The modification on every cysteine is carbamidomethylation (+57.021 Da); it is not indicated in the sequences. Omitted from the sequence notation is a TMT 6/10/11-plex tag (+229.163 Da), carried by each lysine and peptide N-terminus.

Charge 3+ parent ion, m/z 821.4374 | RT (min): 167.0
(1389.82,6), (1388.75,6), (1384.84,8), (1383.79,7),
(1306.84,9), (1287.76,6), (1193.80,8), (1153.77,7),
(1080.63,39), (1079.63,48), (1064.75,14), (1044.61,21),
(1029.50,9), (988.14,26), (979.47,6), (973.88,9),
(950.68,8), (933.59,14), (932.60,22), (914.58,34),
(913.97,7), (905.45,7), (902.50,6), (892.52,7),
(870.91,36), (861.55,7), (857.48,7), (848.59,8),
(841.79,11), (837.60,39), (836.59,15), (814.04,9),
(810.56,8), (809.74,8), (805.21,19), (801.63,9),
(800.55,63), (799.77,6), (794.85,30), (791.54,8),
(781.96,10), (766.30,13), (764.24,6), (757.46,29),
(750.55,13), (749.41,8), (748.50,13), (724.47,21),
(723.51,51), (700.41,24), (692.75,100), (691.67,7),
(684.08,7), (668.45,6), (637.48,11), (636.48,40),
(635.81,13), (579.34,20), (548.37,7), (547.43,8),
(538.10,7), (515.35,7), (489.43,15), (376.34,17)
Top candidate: QAMGMLAFPPDTHISPYK (very high, 99%)
Molecular formula: C107[13C]8H178N24[15N]2O29S2
Calculated monoisotopic mass: 2461.2904 Da
Error: +0.0 ppm
Intensity explained: 47%
Bond coverage: 9 of 17
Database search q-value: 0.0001
Protein match: E3 ubiquitin-protein transferase MAEA (MAEA, Q7L5Y9)
Residues whose order the peaks leave open: Q1-M5, P9-D11, T12-H13, P16-Y17
Annotation: 376.34 y1, 538.10 y7 2+, 636.48 y3, 692.75 y10 2+, 723.51 y4, 724.47 y4 13C, 748.50 b5, 749.41 b5 13C, 766.30 y11 2+, 805.21 b13-H2O 2+, 814.04 b13 2+, 836.59 y5, 861.55 b6, 870.91 b14 2+, 913.97 b15 2+, 932.60 b7, 933.59 b7 13C, 1079.63 b8, 1080.63 b8 13C, 1383.79 y10, 1388.75 b11, 1389.82 b11 13C

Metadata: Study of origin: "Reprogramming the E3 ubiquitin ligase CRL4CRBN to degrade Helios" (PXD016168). Sample from Homo sapiens. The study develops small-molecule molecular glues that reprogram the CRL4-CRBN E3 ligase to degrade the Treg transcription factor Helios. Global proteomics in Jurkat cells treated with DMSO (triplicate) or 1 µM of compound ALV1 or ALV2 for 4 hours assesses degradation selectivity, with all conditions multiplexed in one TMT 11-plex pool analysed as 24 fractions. The sample: run type: fraction series; strain: Jurkat; material: cells; health: T-cell acute lymphoblastic leukemia cell line; time: 4 hours; tmt channels: vehicle (DMSO) x3, ALV1 1 µM, ALV2 1 µM; fraction: 12. The enzyme used for digestion was trypsin. The peptide ions were fragmented by CID; the mass spectrometer was Orbitrap Fusion Lumos. Low-resolution MS/MS; allow 0.5 m/z on fragment masses.